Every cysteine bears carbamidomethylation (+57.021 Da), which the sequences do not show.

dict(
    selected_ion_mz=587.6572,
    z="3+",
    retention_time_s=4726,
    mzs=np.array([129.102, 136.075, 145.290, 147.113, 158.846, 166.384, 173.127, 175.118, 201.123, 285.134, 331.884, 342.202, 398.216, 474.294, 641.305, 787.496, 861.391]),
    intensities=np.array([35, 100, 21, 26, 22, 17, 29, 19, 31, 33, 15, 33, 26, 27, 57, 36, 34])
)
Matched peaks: 147.113 = y1 +K, 474.294 = y4 +DIV, 787.496 = y7 +SII, 285.134 = b2 +HF, 398.216 = b3 +I, 641.305 = b5 +EN, 861.391 = b7 +YG, 129.102 = y1-H2O, 173.127 = int(LS-CO), 201.123 = int(LS), 342.202 = int(IID), 136.075 = Imm-Y
Plausible peptides:
- HFIENYGLSIIDIVK: firm, 99%
Mods: none; Molecular formula: C83H129N19O23; Precursor error: -0.6 ppm; Share of listed intensity explained: 83%; Cleavages seen: 7 of 14; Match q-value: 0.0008; Protein: Fatty acid synthase subunit beta (ASPBRDRAFT_194025, A0A1L9UV02); Species: Aspergillus brasiliensis; Measured neutral mass: 1759.950 Da

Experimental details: Sample species: Aspergillus brasiliensis CBS 101740. Sample details: strain: CBS 101740; material: conidia; treatment: pulsed light; dose: 1.24 J/cm2. Cleaved with trypsin. Spectra from Q Exactive HF.